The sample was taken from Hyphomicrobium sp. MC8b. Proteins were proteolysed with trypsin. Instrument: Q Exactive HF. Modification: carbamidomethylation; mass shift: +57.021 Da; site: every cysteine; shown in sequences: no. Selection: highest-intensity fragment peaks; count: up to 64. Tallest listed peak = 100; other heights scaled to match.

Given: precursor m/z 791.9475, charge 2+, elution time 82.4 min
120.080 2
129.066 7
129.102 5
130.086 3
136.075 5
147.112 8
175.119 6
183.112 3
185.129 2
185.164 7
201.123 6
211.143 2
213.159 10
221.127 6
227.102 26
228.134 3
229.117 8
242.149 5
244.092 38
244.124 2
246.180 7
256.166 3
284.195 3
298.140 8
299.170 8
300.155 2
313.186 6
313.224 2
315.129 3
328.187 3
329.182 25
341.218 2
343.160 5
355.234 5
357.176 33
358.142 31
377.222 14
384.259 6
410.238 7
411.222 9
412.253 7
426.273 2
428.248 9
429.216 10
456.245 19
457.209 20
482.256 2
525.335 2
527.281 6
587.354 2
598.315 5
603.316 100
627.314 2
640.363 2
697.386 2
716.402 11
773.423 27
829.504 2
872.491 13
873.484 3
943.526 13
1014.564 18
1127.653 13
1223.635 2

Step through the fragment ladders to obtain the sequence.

The precursor appears at m/z 791.9475 with charge 2+; its neutral mass is 1581.880 Da.

We read the y series from the C-terminus, starting from water plus a proton (19.018):
y1 147.112: +128.094 = K
y2 246.180: +99.068 = V
y3 377.222: +131.042 = M
y5 603.316: +226.094 = tentatively E + P, order unknown
y6 716.402: +113.086 = L/I
y7 773.423: +57.021 = G
y8 872.491: +99.068 = V
y9 943.526: +71.035 = A
y10 1014.564: +71.038 = A
y11 1127.653: +113.089 = L/I
End of the y ladder to MH+: 455.23 = a gap of unknown composition

b ions: N-terminus first, starting mass one proton (1.007):
b ion 129.066: +128.059 = tentatively Q, or A + G, order unknown
b ion 244.092: +115.026 = D
b ion 357.176: +113.084 = L/I
b ion 456.245: +99.069 = V
b ion 640.363: +184.118 = tentatively A + L/I, order unknown

Result: [128.059 Da]DLVLAAVGL[226.094 Da]MVK, incomplete where a mass is shown. L is written for L/I.

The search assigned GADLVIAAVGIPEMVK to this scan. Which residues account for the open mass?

The gap of 128.059 is GA, calculated 128.059.
The gap of 226.094 is PE, calculated 226.095.
Whole peptide: calculated 1581.880 Da, measured 1581.880.

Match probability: 0.99
Peaks accounted for: 129.066 b2, 129.102 y1-H2O, 130.086 y1-NH3, 147.112 y1, 185.129 internal IA, 185.164 internal LV-CO, 201.123 internal DL-CO, 211.143 internal IP, 213.159 internal LV, 227.102 internal PE, 228.134 internal AVG, 229.117 internal DL, 242.149 internal AAV, 244.092 b3, 246.180 y2, 256.166 internal IAA, 284.195 internal VIA, 299.170 internal AAVG, 300.155 internal ADL, 328.187 internal DLV, 329.182 a4, 341.218 internal AVGI, 355.234 internal VIAA, 357.176 b4, 358.142 internal PEM, 377.222 y3, 428.248 a5, 456.245 b5, 457.209 internal PEMV, 603.316 y5, 640.363 b7, 716.402 y6, 773.423 y7, 872.491 y8, 943.526 y9, 1014.564 y10, 1127.653 y11